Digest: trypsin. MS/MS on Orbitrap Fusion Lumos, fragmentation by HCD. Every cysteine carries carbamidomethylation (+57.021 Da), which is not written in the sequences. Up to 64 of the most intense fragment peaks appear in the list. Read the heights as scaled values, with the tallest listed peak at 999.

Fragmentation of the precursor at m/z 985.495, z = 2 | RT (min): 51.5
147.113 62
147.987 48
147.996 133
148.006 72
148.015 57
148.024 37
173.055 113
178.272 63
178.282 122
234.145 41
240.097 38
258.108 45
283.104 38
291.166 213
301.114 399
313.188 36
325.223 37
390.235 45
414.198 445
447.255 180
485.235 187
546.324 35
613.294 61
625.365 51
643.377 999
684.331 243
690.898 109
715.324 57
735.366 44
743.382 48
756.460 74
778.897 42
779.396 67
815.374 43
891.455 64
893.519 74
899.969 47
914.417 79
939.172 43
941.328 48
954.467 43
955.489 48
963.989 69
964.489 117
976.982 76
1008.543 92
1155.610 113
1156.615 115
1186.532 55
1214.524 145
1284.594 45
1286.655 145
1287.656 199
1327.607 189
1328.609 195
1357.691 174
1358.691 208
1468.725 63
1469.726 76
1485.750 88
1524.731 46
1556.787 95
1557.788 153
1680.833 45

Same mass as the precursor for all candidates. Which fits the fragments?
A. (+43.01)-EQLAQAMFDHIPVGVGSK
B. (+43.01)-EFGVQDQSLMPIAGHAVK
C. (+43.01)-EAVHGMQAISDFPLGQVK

(+43.01)-EQLAQAMFDHIPVGVGSK, listed as A.

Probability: 0.90
Ions assigned: {"y1": 147.113, "b1": 173.055, "y2": 234.145, "b2-H2O": 283.104, "y3": 291.166, "b2": 301.114, "int(QLA)": 313.188, "y4": 390.235, "b3": 414.198, "y5": 447.255, "b4": 485.235, "y6": 546.324, "b5": 613.294, "y7-H2O": 625.365, "y7": 643.377, "b6": 684.331, "y14^2": 743.382, "y8": 756.460, "y15^2": 778.897, "y15^2 M+1": 779.396, "b7": 815.374, "y9": 893.519, "parent-NH3^2": 976.982, "y10": 1008.543, "y11": 1155.610, "y11 M+1": 1156.615, "a10": 1186.532, "b10": 1214.524, "y12": 1286.655, "y12 M+1": 1287.656, "b11": 1327.607, "b11 M+1": 1328.609, "y13": 1357.691, "y13 M+1": 1358.691, "y14-NH3": 1468.725, "y14-NH3 M+1": 1469.726, "y14": 1485.750, "y15": 1556.787, "y15 M+1": 1557.788}